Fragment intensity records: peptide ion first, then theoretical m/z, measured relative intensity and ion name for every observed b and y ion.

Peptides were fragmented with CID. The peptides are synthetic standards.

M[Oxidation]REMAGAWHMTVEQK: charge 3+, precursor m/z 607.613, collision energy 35
1546.660 -> 1 b13+
1318.549 -> 1 b11+
1217.501 -> 1 b10+
1086.461 -> 3 b9+
1058.509 -> 3 y8+
949.402 -> 18 b8+
872.429 -> 16 y7+
837.863 -> 34 b14++
773.834 -> 100 b13++
763.323 -> 15 b7+
759.347 -> 3 y13++
735.371 -> 40 y6+
709.312 -> 9 b12++
692.285 -> 5 b6+
659.778 -> 9 b11++
635.264 -> 2 b5+
629.306 -> 2 y11++
609.254 -> 1 b10++
593.787 -> 5 y10++
565.277 -> 4 y9++
564.227 -> 7 b4+
543.734 -> 39 b9++
529.758 -> 33 y8++
503.282 -> 6 y4+
475.205 -> 2 b8++
436.718 -> 21 y7++
433.186 -> 3 b3+
404.214 -> 6 y3+
382.165 -> 2 b7++
368.189 -> 3 y6++
346.646 -> 1 b6++
318.136 -> 1 b5++
304.144 -> 1 b2+
282.617 -> 1 b4++
275.171 -> 12 y2+
252.145 -> 1 y4++
217.097 -> 1 b3++

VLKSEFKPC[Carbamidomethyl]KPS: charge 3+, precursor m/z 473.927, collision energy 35
1217.671 -> 1 b10+
1079.519 -> 1 y9+
992.487 -> 1 y8+
863.444 -> 1 y7+
832.493 -> 2 b7+
716.376 -> 2 y6+
704.398 -> 5 b6+
660.853 -> 13 y11++
609.339 -> 6 b10++
604.311 -> 100 y10++
588.281 -> 23 y5+
557.329 -> 11 b5+
545.292 -> 2 b9++
540.263 -> 31 y9++
496.747 -> 2 y8++
491.228 -> 2 y4+
465.276 -> 27 b8++
432.226 -> 22 y7++
428.287 -> 3 b4+
416.750 -> 8 b7++
358.692 -> 2 y6++
341.255 -> 2 b3+
331.198 -> 2 y3+
294.644 -> 10 y5++
279.168 -> 1 b5++
246.118 -> 1 y4++
213.160 -> 5 b2+
203.103 -> 5 y2+
171.131 -> 1 b3++
166.102 -> 1 y3++

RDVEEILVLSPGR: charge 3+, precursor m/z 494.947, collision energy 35
1067.609 -> 1 b9+
954.525 -> 9 b8+
855.457 -> 15 b7+
742.373 -> 13 b6+
741.462 -> 2 y7+
654.862 -> 1 b12++
629.289 -> 15 b5+
628.378 -> 22 y6+
626.351 -> 2 b11++
606.353 -> 2 y11++
577.824 -> 34 b10++
556.819 -> 2 y10++
534.308 -> 88 b9++
529.309 -> 37 y5+
500.246 -> 1 b4+
477.766 -> 100 b8++
428.232 -> 32 b7++
427.777 -> 10 y8++
416.225 -> 71 y4+
371.690 -> 10 b6++
371.235 -> 10 y7++
371.204 -> 10 b3+
329.193 -> 18 y3+
314.692 -> 10 y6++
272.135 -> 10 b2+
265.158 -> 1 y5++
232.140 -> 1 y2+
186.106 -> 1 b3++
175.119 -> 4 y1+
165.100 -> 1 y3++

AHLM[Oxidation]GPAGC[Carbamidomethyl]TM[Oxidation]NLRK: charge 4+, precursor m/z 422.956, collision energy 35
938.455 -> 1 y7+
778.424 -> 1 y6+
751.356 -> 1 b8+
694.334 -> 1 b7+
693.802 -> 1 b13++
677.376 -> 1 y5+
637.260 -> 1 b12++
623.297 -> 1 b6+
610.797 -> 19 y11++
582.287 -> 33 y10++
580.238 -> 1 b11++
539.927 -> 1 y14+++
533.760 -> 100 y9++
530.341 -> 2 y4+
526.244 -> 44 b5+
514.904 -> 1 b14+++
506.721 -> 1 b10++
498.242 -> 77 y8++
494.240 -> 13 y13+++
469.731 -> 17 y7++
469.223 -> 17 b4+
456.546 -> 3 y12+++
456.197 -> 3 b9++
416.298 -> 3 y3+
407.534 -> 63 y11+++
389.716 -> 13 y6++
388.527 -> 55 y10+++
376.181 -> 4 b8++
356.176 -> 1 y9+++
347.671 -> 18 b7++
339.192 -> 2 y5++
332.497 -> 10 y8+++
322.187 -> 4 b3+
313.490 -> 2 y7+++
312.152 -> 21 b6++
303.214 -> 2 y2+
263.626 -> 7 b5++
260.146 -> 1 y6+++
235.115 -> 5 b4++
226.464 -> 1 y5+++
209.103 -> 2 b2+
208.653 -> 1 y3++
152.111 -> 1 y2++
147.113 -> 2 y1+
139.438 -> 1 y3+++

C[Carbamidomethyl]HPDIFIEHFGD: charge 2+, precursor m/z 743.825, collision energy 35
1326.611 -> 1 y11+
1296.583 -> 1 b10+
1189.552 -> 100 y10+
1149.515 -> 9 b9+
1092.500 -> 3 y9+
1012.456 -> 22 b8+
977.473 -> 11 y8+
883.413 -> 13 b7+
864.389 -> 14 y7+
770.329 -> 6 b6+
717.320 -> 10 y6+
677.306 -> 35 b11++
663.809 -> 7 y11++
648.795 -> 41 b10++
623.261 -> 12 b5+
604.236 -> 13 y5+
595.280 -> 11 y10++
575.261 -> 34 b9++
546.753 -> 2 y9++
510.177 -> 6 b4+
489.240 -> 52 y8++
475.194 -> 11 y4+
442.210 -> 2 b7++
395.150 -> 3 b3+
359.164 -> 1 y6++
338.135 -> 3 y3+
298.097 -> 35 b2+

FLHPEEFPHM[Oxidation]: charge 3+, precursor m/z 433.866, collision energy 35
997.478 -> 1 b8+
902.371 -> 15 y7+
900.425 -> 3 b7+
805.319 -> 2 y6+
753.357 -> 35 b6+
676.276 -> 11 y5+
624.314 -> 7 b5+
576.761 -> 96 y9++
567.772 -> 38 b9++
547.233 -> 24 y4+
520.219 -> 66 y8++
499.243 -> 1 b8++
495.271 -> 1 b4+
451.689 -> 100 y7++
450.716 -> 16 b7++
403.163 -> 2 y6++
400.165 -> 93 y3+
398.219 -> 63 b3+
377.182 -> 39 b6++
312.661 -> 24 b5++
303.112 -> 17 y2+
274.120 -> 11 y4++
261.160 -> 7 b2+
248.139 -> 1 b4++
200.586 -> 6 y3++
166.053 -> 20 y1+
152.060 -> 1 y2++

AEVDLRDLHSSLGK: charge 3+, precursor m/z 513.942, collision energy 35
1136.569 -> 1 b10+
1049.537 -> 1 b9+
912.479 -> 5 b8+
856.452 -> 1 y8+
799.394 -> 39 b7+
741.425 -> 1 y7+
734.891 -> 8 y13++
697.357 -> 9 b13++
684.367 -> 3 b6+
670.370 -> 100 y12++
668.846 -> 2 b12++
628.341 -> 4 y6+
620.836 -> 33 y11++
568.788 -> 3 b10++
563.322 -> 41 y10++
528.266 -> 1 b5+
525.272 -> 5 b9++
506.780 -> 3 y9++
491.282 -> 20 y5+
456.743 -> 2 b8++
415.182 -> 3 b4+
404.250 -> 3 y4+
400.201 -> 2 b7++
371.216 -> 65 y7++
342.687 -> 1 b6++
317.218 -> 1 y3+
314.674 -> 12 y6++
300.155 -> 2 b3+
246.145 -> 1 y5++
204.134 -> 2 y2+
201.087 -> 15 b2+
159.113 -> 1 y3++
147.113 -> 1 y1+

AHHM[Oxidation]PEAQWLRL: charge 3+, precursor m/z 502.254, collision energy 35
1159.593 -> 1 y9+
1104.468 -> 1 b9+
1012.557 -> 3 y8+
918.389 -> 7 b8+
915.505 -> 2 y7+
790.330 -> 11 b7+
786.462 -> 49 y6+
719.293 -> 7 b6+
717.359 -> 18 y11++
715.425 -> 45 y5+
687.330 -> 8 b11++
648.830 -> 21 y10++
609.280 -> 9 b10++
590.250 -> 1 b5+
587.366 -> 100 y4+
580.300 -> 18 y9++
552.738 -> 39 b9++
506.782 -> 2 y8++
493.198 -> 49 b4+
459.698 -> 77 b8++
458.256 -> 2 y7++
401.287 -> 47 y3+
395.669 -> 71 b7++
393.735 -> 4 y6++
360.150 -> 69 b6++
358.216 -> 8 y5++
346.162 -> 41 b3+
295.629 -> 4 b5++
294.187 -> 7 y4++
288.203 -> 17 y2+
247.102 -> 3 b4++
209.103 -> 10 b2+
201.147 -> 3 y3++

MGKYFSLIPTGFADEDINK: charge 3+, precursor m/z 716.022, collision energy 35
1319.648 -> 1 y12+
1206.564 -> 26 y11+
1195.618 -> 1 b11+
1138.597 -> 1 b10+
1109.511 -> 4 y10+
1037.549 -> 1 b9+
1008.463 -> 7 y9+
1008.010 -> 1 y18++
1000.477 -> 5 b18++
979.499 -> 1 y17++
951.442 -> 6 y8+
943.456 -> 8 b17++
940.496 -> 91 b8+
915.451 -> 1 y16++
886.914 -> 3 b16++
829.400 -> 5 b15++
827.412 -> 18 b7+
804.373 -> 9 y7+
764.879 -> 1 b14++
760.386 -> 1 y14++
733.336 -> 9 y6+
707.365 -> 7 b13++
671.847 -> 6 b12++
660.328 -> 9 y12++
627.296 -> 4 b5+
618.309 -> 4 y5+
603.786 -> 100 y11++
598.313 -> 2 b11++
569.802 -> 5 b10++
555.259 -> 1 y10++
519.278 -> 1 b9++
504.735 -> 1 y9++
489.267 -> 2 y4+
480.228 -> 1 b4+
476.225 -> 2 y8++
470.752 -> 15 b8++
414.210 -> 3 b7++
374.240 -> 2 y3+
317.164 -> 4 b3+
314.152 -> 1 b5++
261.156 -> 1 y2+
245.137 -> 1 y4++

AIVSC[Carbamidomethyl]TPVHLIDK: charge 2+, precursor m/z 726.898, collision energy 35
1306.682 -> 8 b12+
1268.667 -> 14 y11+
1191.655 -> 19 b11+
1169.598 -> 46 y10+
1082.566 -> 21 y9+
1078.571 -> 14 b10+
965.487 -> 10 b9+
922.536 -> 36 y8+
828.428 -> 4 b8+
821.488 -> 65 y7+
729.360 -> 1 b7+
691.379 -> 7 y12++
653.845 -> 1 b12++
634.837 -> 100 y11++
632.307 -> 5 b6+
625.367 -> 30 y5+
596.331 -> 2 b11++
585.303 -> 51 y10++
541.787 -> 8 y9++
531.260 -> 4 b5+
488.308 -> 12 y4+
483.247 -> 1 b9++
461.771 -> 1 y8++
411.248 -> 1 y7++
375.224 -> 9 y3+
371.229 -> 5 b4+
284.197 -> 6 b3+
262.140 -> 7 y2+

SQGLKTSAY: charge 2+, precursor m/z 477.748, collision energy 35
867.457 -> 1 y8+
773.415 -> 37 b8+
739.398 -> 100 y7+
702.378 -> 7 b7+
682.377 -> 6 y6+
615.346 -> 4 b6+
569.293 -> 18 y5+
514.298 -> 2 b5+
441.198 -> 4 y4+
434.232 -> 3 y8++
387.211 -> 3 b8++
386.203 -> 11 b4+
370.203 -> 1 y7++
340.150 -> 1 y3+
273.119 -> 6 b3+
253.118 -> 4 y2+
216.098 -> 33 b2+
182.081 -> 22 y1+

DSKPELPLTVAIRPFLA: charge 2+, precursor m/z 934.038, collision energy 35
1665.010 -> 1 y15+
1664.937 -> 1 b15+
1536.915 -> 51 y14+
1517.869 -> 1 b14+
1439.862 -> 3 y13+
1420.816 -> 5 b13+
1310.819 -> 10 y12+
1264.715 -> 5 b12+
1197.735 -> 100 y11+
1151.631 -> 3 b11+
1100.683 -> 2 y10+
1080.594 -> 5 b10+
987.599 -> 9 y9+
981.525 -> 2 b9+
889.514 -> 15 b16++
886.551 -> 10 y8+
880.477 -> 10 b8+
876.525 -> 40 y16++
833.009 -> 18 y15++
832.972 -> 18 b15++
787.482 -> 19 y7+
768.961 -> 15 y14++
767.393 -> 1 b7+
759.438 -> 2 b14++
720.435 -> 1 y13++
716.445 -> 6 y6+
710.912 -> 2 b13++
670.341 -> 12 b6+
655.913 -> 2 y12++
603.361 -> 10 y5+
599.371 -> 1 y11++
576.319 -> 1 b11++
557.257 -> 2 b5+
494.303 -> 1 y9++
491.266 -> 1 b9++
447.260 -> 3 y4+
428.214 -> 1 b4+
350.207 -> 1 y3+
331.161 -> 1 b3+

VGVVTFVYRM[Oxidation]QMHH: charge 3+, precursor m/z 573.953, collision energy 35
1427.717 -> 1 b12+
1296.677 -> 1 b11+
1168.618 -> 1 b10+
1117.503 -> 1 y8+
1021.583 -> 1 b9+
1018.435 -> 1 y7+
865.482 -> 1 b8+
855.371 -> 1 y6+
810.892 -> 56 y13++
782.892 -> 36 b13++
782.382 -> 36 y12++
732.847 -> 100 y11++
714.362 -> 1 b12++
702.419 -> 3 b7+
699.270 -> 2 y5+
683.313 -> 88 y10++
632.789 -> 27 y9++
603.350 -> 2 b6+
559.255 -> 11 y8++
511.295 -> 2 b9++
509.721 -> 4 y7++
456.282 -> 3 b5+
428.189 -> 3 y6++
424.176 -> 1 y3+
355.234 -> 5 b4+
350.139 -> 1 y5++
293.136 -> 1 y2+
256.166 -> 10 b3+